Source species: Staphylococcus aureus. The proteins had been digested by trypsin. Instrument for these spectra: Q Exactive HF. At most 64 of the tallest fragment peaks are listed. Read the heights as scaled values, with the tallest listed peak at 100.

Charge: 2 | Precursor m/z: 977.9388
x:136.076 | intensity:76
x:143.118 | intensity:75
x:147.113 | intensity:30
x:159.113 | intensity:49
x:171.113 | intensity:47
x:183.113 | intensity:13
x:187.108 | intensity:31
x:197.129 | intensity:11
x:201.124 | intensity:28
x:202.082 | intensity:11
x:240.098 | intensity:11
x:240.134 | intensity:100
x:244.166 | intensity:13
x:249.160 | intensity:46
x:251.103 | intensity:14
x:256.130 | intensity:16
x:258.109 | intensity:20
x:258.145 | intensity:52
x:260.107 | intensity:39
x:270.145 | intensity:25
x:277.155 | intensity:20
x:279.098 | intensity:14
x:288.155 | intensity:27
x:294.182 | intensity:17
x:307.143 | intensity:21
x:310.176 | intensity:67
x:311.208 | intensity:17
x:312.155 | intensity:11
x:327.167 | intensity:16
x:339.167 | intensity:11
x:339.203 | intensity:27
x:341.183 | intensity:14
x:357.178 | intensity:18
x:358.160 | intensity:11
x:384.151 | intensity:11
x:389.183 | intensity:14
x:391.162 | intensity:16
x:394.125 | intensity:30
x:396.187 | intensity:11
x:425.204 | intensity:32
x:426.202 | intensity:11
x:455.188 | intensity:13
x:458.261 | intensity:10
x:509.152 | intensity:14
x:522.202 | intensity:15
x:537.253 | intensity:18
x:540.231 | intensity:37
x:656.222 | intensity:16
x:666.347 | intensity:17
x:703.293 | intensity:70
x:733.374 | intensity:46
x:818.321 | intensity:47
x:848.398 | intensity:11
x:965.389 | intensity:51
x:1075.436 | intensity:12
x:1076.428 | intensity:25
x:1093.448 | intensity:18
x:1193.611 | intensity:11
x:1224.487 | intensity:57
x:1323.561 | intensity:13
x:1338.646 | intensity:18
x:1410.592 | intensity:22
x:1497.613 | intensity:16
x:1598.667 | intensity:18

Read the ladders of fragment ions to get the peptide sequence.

For the precursor at m/z 977.9388 in charge state 2+, the neutral mass is 1953.863 Da.

y series, read from the C-terminus, beginning at water plus a proton (19.018):
y1 147.113: +128.095 = K
y2 310.176: +163.063 = Y
y3 425.204: +115.028 = D
y4 540.231: +115.027 = D
y5 703.293: +163.062 = Y
y6 818.321: +115.028 = D
y7 965.389: +147.068 = F
y8 1093.448: +128.059 = Q
y9 1224.487: +131.039 = M
y10 1323.561: +99.074 = V
y11 1410.592: +87.031 = S
y12 1497.613: +87.021 = S
y13 1598.667: +101.054 = T
From the final y ion to the full peptide (MH+): 356.20 = a gap, not read here

b series, N-terminal end first, starting from the mass of a proton (1.007):
b2 171.113: +170.106 = possibly A + V, or G + L/I (order not shown)
b3 258.145: +87.032 = S
b5 458.261: +200.116 = possibly L/I + S, or T + V (order not shown)

From b 258.145, y 1598.667 and the neutral mass: 99.07 = V

The steps fix <gap 170.106>SVTSSVMQFDYDDYK, where a mass stands for residues that they leave open.

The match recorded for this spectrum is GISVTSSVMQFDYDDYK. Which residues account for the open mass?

GI accounts for the 170.106 gap (calc. 170.106).
Its calculated mass is 1953.867 Da, and the precursor gives 1953.863.

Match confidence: 99%
Fragment assignments: 147.113 [y1], 310.176 [y2], 425.204 [y3], 540.231 [y4], 703.293 [y5], 818.321 [y6], 965.389 [y7], 1093.448 [y8], 1224.487 [y9], 1323.561 [y10], 1410.592 [y11], 1497.613 [y12], 1598.667 [y13], 171.113 [b2], 258.145 [b3], 458.261 [b5], 1075.436 [y8-H2O], 1076.428 [y8-NH3], 240.134 [b3-H2O], 339.203 [b4-H2O], 143.118 [a2], 159.113 [SV-CO internal], 183.113 [IS-H2O internal], 187.108 [SV internal], 201.124 [IS internal], 251.103 [DY-CO internal], 260.107 [MQ internal], 270.145 [SVT-H2O internal], 279.098 [DY internal], 288.155 [SVT internal], 391.162 [QFD internal], 394.125 [DYD internal], 509.152 [DYDD internal], 522.202 [MQFD internal], 136.076 [immonium Y]